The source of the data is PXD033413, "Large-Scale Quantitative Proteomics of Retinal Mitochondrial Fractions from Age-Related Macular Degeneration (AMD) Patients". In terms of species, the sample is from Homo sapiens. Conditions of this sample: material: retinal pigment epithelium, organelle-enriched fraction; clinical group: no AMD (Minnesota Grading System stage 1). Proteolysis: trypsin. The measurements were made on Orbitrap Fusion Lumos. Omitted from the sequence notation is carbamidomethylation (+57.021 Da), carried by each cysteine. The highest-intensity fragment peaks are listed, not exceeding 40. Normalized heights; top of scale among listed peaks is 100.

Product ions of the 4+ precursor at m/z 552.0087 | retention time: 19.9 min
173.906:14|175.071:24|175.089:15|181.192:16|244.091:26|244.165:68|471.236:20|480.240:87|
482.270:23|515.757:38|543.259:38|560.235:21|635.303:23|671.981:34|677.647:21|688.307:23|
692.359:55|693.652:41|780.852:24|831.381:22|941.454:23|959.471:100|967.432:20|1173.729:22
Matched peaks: 244.165 [y2 +PK], 482.270 [y4 +TH], 959.471 [y8], 480.240 [y8^2], 515.757 [y9^2 +A], 780.852 [y15^2], 677.647 [y19^3], 175.071 [b2 +SS], 831.381 [b8], 941.454 [y8-H2O], 471.236 [y8-H2O^2], 244.091 [internal-QD]
Proposed sequence: SSQDVKGEEGSAAPDQHTHPK - 90%
PTMs: none | Elemental formula: C90H141N29O36 | Calculated mass: 2204.0094 Da | Matched intensity: 60% | Bonds covered: 7 of 20 | Source protein: Cyclic nucleotide-gated channel beta-1 (CNGB1, Q14028) | Order not shown by the fragments: Q3-K6, G7-E8, E9-A12, P14-H17, T18-H19, P20-K21